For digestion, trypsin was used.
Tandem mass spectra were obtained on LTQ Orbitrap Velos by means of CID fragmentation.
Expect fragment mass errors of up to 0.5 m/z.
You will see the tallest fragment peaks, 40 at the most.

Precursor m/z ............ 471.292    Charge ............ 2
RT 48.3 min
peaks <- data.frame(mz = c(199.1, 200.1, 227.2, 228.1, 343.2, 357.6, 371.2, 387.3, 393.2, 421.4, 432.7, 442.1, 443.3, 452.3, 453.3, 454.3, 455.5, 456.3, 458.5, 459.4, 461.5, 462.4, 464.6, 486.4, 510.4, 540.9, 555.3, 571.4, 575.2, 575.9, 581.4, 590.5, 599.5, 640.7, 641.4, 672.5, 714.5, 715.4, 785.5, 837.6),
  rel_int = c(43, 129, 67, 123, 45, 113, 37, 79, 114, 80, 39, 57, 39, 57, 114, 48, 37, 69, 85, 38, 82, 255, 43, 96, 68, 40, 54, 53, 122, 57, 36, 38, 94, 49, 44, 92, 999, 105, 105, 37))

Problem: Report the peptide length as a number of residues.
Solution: 8 amino acid residues.

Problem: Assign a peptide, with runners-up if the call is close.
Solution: NIDLVIVR (secure)

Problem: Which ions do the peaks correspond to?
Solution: 200.1 a(2), 228.1 b(2), 343.2 b(3), 387.3 y(3), 456.3 b(4), 462.4 p-H2O²⁺, 486.4 y(4), 555.3 b(5), 581.4 y(5)-H2O, 599.5 y(5), 714.5 y(6), 715.4 y(6) iso1